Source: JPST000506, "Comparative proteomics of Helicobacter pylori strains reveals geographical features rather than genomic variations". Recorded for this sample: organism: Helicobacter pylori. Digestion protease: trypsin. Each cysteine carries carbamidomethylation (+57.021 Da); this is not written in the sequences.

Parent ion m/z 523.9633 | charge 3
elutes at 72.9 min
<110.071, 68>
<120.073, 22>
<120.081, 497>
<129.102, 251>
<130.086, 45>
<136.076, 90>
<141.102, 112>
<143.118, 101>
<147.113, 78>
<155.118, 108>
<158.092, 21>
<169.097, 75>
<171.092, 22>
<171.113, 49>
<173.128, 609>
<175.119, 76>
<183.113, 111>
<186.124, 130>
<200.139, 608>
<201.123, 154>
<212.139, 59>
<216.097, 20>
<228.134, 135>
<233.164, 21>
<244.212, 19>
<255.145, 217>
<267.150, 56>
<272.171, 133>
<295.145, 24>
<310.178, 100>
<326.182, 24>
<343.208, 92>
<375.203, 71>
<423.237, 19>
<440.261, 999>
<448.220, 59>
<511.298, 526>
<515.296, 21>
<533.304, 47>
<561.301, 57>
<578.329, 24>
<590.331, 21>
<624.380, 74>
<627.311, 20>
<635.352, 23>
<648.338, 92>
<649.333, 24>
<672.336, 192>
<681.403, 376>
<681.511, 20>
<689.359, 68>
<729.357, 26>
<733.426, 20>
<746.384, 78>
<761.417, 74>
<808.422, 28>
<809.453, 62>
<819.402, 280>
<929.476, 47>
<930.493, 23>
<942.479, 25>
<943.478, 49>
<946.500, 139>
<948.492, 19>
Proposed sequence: SLGKFDLQGIAPAPR
Match confidence: 0.99
Elemental formula: C71H116N20O20
Calculated monoisotopic mass: 1568.8675 Da
Explained intensity: 63%
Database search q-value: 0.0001
Protein: Chaperone protein DnaK (dnaK, P55994)
Location: 447-461
Neutral mass: 1568.868 Da
Stretches of unproven order: S1-L2, G3-F5
Assignments: 175.12 [y1], 272.17 [y2], 343.21 [y3], 440.26 [y4], 511.30 [y5], 624.38 [y6], 681.40 [y7], 201.12 [b2], 533.30 [b5], 648.34 [b6], 761.42 [b7], 946.50 [b9], 158.09 [y1-NH3], 255.15 [y2-NH3], 326.18 [y3-NH3], 423.24 [y4-NH3], 183.11 [b2-H2O], 515.30 [b5-H2O], 929.48 [b9-NH3], 173.13 [a2], 733.43 [a7], 141.10 [int AP-CO], 143.12 [int LG-CO], 169.10 [int AP], 171.11 [int LG], 186.12 [int GK], 448.22 [int GKFD], 120.08 [imm. F]